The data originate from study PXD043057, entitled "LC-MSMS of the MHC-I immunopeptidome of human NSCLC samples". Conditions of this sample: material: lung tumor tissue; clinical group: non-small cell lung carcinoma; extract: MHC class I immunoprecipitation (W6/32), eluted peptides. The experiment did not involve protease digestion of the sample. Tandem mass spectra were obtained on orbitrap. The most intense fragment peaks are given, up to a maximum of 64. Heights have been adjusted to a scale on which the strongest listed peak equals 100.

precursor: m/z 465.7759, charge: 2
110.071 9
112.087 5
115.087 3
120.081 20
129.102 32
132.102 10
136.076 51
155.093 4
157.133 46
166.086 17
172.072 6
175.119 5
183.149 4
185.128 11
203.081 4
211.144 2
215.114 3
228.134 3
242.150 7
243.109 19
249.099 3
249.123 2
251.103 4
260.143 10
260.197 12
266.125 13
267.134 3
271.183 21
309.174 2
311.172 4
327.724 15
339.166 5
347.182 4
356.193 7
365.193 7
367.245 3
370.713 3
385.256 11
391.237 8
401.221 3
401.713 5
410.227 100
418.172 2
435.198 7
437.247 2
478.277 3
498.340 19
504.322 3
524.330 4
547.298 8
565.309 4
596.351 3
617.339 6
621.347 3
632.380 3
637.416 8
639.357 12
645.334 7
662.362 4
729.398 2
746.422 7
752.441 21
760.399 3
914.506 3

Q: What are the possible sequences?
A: ALNGAIMKI, 99%

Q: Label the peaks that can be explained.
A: [(132.102, "y1+ +I"), (260.197, "y2+ +K"), (391.237, "y3+ +M"), (504.322, "y4+ +I"), (632.380, "y6+ +GA"), (746.422, "y7+ +N"), (185.128, "b2+ +AL"), (356.193, "b4+ +NG"), (729.398, "y7-NH3+"), (339.166, "b4-NH3+"), (157.133, "a2+")]